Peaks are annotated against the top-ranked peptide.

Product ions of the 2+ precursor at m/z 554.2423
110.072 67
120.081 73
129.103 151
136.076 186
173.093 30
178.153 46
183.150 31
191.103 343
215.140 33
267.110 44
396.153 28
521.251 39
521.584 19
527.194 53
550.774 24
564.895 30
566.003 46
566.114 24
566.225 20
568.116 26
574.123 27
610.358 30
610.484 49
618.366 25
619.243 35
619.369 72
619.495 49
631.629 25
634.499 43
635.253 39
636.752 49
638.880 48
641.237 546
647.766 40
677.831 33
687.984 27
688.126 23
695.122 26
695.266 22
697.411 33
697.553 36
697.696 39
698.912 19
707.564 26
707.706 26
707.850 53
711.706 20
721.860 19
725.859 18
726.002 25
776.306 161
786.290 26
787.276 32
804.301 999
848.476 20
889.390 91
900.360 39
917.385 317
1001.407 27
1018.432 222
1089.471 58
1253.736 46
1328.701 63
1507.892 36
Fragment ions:
191.103 → y2 +TA
267.110 → b2 +HE
396.153 → b3 +E
527.194 → b4 +M
641.237 → b5 +N
804.301 → b6 +Y
917.385 → b7 +I
1018.432 → b8 +T
173.093 → y2-18
786.290 → b6-18
787.276 → b6-17
900.360 → b7-17
1001.407 → b8-17
776.306 → a6
889.390 → a7
215.140 → internal-IT
110.072 → H immonium
136.076 → Y immonium
Putative peptide: HEEMNYITA
P(correct): 0.99
Elemental formula: C47H70N12O17S
Cleavages seen: 7 of 8
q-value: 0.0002
From protein: Protein farnesyltransferase/geranylgeranyltransferase type-1 subunit alpha (FNTA, P49354)
Position in protein: 149-157
Measured neutral mass: 1106.470 Da
Order not shown by the fragments: H1-E2

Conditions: The analysed material came from Homo sapiens. HLA class I complexes immunoprecipitated with W6/32 antibody, eluted with acetic acid, peptides separated on ProSwift RP-1S into two pooled fractions (even/odd), label-free, Orbitrap Fusion Lumos. Sample conditions: strain: HCT116; material: colon cancer cells. No digest: the peptides were measured without adding a protease. MS used: Orbitrap Fusion Lumos.